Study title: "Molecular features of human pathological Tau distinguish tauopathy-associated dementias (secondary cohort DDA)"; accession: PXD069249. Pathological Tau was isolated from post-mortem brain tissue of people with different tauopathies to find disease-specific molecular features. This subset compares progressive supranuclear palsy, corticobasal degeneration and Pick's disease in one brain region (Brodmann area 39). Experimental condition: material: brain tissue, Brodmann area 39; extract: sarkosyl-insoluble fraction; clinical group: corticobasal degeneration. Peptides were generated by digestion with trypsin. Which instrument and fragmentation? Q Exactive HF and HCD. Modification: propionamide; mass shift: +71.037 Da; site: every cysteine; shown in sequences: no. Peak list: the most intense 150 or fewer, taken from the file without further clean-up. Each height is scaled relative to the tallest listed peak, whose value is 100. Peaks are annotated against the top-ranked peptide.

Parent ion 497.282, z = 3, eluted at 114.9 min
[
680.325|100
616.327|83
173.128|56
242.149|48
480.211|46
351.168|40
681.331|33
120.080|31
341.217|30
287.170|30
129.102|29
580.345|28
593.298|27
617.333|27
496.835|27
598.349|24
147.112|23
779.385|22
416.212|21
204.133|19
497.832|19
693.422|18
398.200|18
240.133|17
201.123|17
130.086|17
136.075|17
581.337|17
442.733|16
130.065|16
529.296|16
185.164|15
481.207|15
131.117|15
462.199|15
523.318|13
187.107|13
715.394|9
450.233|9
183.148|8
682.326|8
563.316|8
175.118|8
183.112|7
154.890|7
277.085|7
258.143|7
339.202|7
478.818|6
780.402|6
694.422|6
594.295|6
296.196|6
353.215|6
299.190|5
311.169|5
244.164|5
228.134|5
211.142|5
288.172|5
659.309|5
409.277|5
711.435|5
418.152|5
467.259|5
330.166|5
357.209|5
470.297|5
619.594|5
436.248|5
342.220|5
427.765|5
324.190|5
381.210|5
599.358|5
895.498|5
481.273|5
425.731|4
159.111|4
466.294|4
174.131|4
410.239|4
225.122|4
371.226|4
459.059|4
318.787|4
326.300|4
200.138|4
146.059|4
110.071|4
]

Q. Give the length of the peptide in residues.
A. Peptide length = 14 residues.

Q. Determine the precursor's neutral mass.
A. Subtract 1.00728 from the m/z and multiply the result by 3: 1488.824 Da.

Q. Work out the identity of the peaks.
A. 680.325 -> y6, 616.327 -> y12-NH3++, 173.128 -> int. SL-CO, 242.149 -> b2, 480.211 -> y4, 351.168 -> y3, 681.331 -> y6 iso1, 341.217 -> b3, 287.170 -> y3-CH4SO, 129.102 -> y1-H2O, 580.345 -> b6-H2O, 593.298 -> y5, 598.349 -> b6, 147.112 -> y1, 779.385 -> y7, 416.212 -> y4-CH4SO, 204.133 -> y2, 693.422 -> b7-H2O, 240.133 -> int. LGS-H2O, 201.123 -> int. SL, 130.086 -> y1-NH3, 529.296 -> y5-CH4SO, 462.199 -> y4-H2O, 187.107 -> y2-NH3, 715.394 -> y7-CH4SO, 183.112 -> int. SL-H2O, 277.085 -> int. EM[Oxidation], 258.143 -> int. LGS, 694.422 -> b7-H2O iso1, 228.134 -> int. QV, 288.172 -> y3-CH4SO iso1, 711.435 -> b7, 330.166 -> int. SLE, 357.209 -> int. VLGS, 342.220 -> b3 iso1, 324.190 -> b3-NH3, 599.358 -> b6 iso1, 174.131 -> int. SL-CO iso1, 225.122 -> b2-NH3, 371.226 -> int. LGSL, 200.138 -> int. QV-CO

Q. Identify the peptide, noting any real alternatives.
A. IQVLGSLVSLEM[Oxidation]GK
Posterior probability: 0.99
Competing matches: none in contention

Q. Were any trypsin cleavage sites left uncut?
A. No missed cleavages.

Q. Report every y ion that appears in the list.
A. y1, y2, y3, y4, y5, y6 and y7.

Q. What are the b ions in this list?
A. b2, b3, b6 and b7.